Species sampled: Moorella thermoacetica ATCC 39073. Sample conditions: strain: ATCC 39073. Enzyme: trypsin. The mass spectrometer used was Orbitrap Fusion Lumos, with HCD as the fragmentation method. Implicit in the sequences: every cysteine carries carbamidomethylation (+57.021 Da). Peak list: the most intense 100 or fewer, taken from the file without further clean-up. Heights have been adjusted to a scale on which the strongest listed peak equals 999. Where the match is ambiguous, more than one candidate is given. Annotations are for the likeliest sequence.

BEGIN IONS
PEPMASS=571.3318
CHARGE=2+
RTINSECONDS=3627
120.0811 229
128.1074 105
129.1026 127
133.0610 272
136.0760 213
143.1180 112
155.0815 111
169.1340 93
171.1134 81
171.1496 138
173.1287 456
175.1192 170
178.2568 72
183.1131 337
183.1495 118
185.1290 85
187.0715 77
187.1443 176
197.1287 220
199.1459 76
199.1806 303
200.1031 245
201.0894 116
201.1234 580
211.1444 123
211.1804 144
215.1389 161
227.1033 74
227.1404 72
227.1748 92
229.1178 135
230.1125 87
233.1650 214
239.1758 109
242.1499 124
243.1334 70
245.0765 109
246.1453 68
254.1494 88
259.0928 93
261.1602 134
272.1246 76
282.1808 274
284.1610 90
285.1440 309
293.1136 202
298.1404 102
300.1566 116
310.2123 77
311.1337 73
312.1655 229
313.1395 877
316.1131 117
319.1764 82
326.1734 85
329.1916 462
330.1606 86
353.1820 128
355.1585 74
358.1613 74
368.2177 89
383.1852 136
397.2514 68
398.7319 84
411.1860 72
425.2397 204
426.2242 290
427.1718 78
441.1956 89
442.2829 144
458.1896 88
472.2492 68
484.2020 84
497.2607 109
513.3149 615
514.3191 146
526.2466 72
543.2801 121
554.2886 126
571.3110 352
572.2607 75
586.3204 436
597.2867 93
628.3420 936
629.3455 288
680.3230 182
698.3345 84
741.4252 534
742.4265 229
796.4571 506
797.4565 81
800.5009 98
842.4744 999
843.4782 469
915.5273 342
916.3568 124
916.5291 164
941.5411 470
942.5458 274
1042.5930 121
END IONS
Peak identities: 175.12 [y(1)]; 329.19 [y(3)]; 513.31 [y(5)]; 628.34 [y(6)]; 741.43 [y(7)]; 842.47 [y(8)]; 941.54 [y(9)]; 1042.59 [y(10)]; 201.12 [b(2)]; 312.17 [y(3)-17]; 183.11 [b(2)-18]; 282.18 [b(3)-18]; 173.13 [a(2)]; 300.16 [int. LDA]; 514.32 [y(5) isotope]; 629.35 [y(6) isotope]; 742.43 [y(7) isotope]; 843.48 [y(8) isotope]; 942.55 [y(9) isotope]
Ranked matches:
1. VTVTLDALPGR: 99%
Molecular formula: C50H88N14O16 | Theoretical neutral mass: 1140.6503 Da | Precursor error: -1.1 ppm | Backbone bonds with an ion: 8 of 10 | Measured neutral mass: 1140.649 Da